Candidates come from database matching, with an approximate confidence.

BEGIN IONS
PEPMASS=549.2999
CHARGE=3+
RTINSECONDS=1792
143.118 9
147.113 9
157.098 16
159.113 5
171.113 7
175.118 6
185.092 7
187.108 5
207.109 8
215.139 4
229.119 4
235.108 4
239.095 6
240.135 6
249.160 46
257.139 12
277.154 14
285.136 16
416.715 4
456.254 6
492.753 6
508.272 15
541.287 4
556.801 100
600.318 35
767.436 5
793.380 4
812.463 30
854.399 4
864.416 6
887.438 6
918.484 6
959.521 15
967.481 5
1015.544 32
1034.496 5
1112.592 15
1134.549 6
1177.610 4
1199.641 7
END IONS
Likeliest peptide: YLAVSPPDTVEQAKK (90%)
Molecular formula: C74H120N18O24
Calculated monoisotopic mass: 1644.8723 Da
Backbone bonds with an ion: 6 of 14
Stretches of unproven order: Y1-L2, A3-V4, D8-K14
Fragment annotation:
mz,ion
143.118,internal-AV-CO
147.113,y1
157.098,internal-SP-CO
159.113,internal-VS-CO
171.113,internal-AV
185.092,internal-SP
187.108,internal-VS
229.119,internal-VE
249.160,a2
277.154,b2
508.272,y9^2
556.801,y10^2
600.318,y11^2
918.484,y8
1015.544,y9
1112.592,y10
1199.641,y11

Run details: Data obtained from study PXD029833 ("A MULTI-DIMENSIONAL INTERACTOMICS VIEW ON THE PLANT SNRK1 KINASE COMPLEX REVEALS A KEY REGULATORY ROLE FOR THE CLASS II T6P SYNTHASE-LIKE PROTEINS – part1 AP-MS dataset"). Sample species: Arabidopsis thaliana. For digestion, trypsin was used.